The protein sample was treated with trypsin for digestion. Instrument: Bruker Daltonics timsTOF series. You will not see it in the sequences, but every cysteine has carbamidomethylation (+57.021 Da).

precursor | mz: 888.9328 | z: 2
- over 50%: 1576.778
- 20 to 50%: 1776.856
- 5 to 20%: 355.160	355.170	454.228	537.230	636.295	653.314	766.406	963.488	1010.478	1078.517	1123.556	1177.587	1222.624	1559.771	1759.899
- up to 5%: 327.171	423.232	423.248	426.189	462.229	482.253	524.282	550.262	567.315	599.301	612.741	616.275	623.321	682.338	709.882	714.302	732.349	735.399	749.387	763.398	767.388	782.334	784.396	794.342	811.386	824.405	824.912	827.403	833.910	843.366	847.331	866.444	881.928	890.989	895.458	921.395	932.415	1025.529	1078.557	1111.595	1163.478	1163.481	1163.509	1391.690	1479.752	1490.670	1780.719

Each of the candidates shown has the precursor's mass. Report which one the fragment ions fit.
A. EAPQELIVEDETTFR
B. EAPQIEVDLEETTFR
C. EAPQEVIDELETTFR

(C)
b and y ions that find a matching peak: 7 for A, 9 for B and 12 for C.

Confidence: 0.99
Annotation: int PQE = 355.160 | y3 = 423.232 | b4 = 426.189 | int PQEV = 454.228 | y4 = 524.282 | b5-H2O = 537.230 | int PQEVI = 567.315 | b6-H2O = 636.295 | y5 = 653.314 | int PQEVID = 682.338 | b7-H2O = 749.387 | y6 = 766.406 | b7 = 767.388 | y14 2+ = 824.405 | y14 2+ isotope = 824.912 | y7 = 895.458 | y8 = 1010.478 | y9 = 1123.556 | y10 = 1222.624 | y12 = 1479.752 | y13-NH3 = 1559.771 | y13 = 1576.778 | p = 1776.856